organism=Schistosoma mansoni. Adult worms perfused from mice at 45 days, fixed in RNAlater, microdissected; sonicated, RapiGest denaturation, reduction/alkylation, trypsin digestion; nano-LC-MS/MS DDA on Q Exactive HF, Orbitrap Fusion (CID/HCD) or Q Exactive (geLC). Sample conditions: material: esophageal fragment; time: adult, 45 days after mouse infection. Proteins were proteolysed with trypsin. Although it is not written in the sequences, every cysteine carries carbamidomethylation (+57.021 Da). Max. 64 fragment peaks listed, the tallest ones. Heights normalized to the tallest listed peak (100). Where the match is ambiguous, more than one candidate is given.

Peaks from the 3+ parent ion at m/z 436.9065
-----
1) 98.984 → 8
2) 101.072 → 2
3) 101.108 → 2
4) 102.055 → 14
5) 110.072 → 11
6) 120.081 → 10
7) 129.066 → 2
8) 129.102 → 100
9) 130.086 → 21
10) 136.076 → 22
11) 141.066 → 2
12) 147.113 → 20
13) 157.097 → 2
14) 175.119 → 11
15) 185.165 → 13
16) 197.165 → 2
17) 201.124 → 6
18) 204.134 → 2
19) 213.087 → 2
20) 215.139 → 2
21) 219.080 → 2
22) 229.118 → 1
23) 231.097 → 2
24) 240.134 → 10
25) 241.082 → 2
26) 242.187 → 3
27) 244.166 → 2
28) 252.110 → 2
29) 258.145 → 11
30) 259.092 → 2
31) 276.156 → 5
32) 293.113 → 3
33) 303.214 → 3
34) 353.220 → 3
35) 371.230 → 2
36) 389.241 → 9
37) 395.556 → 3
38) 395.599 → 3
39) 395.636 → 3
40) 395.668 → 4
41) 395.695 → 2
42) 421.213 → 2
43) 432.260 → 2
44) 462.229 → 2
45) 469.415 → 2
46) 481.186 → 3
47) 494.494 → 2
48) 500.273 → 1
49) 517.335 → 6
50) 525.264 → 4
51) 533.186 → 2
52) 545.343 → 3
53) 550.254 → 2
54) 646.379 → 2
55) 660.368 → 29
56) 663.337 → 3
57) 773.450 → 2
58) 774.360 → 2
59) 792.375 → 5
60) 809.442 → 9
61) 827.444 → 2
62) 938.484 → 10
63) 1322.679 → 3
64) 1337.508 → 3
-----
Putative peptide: LKEEYEKLEK
How sure: 99%
Alternatives: -
Modified residues: none
Theoretical neutral mass: 1307.6973 Da
Precursor mass error: +0.3 ppm
Intensity explained: 59%
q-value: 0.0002
Precursor neutral mass: 1307.698 Da
Residues whose order the peaks leave open: L1-K2
Matched peaks: 101.108 (imm(K)); 102.055 (imm(E)); 129.102 (y1-H2O); 130.086 (y1-NH3); 136.076 (imm(Y)); 147.113 (y1); 242.187 (b2); 258.145 (y2-H2O); 276.156 (y2); 353.220 (b3-H2O); 371.230 (b3); 389.241 (y3); 500.273 (b4); 517.335 (y4); 525.264 (y8-H2O++); 550.254 (KEEY internal); 646.379 (y5); 663.337 (b5); 792.375 (b6); 809.442 (y6); 938.484 (y7)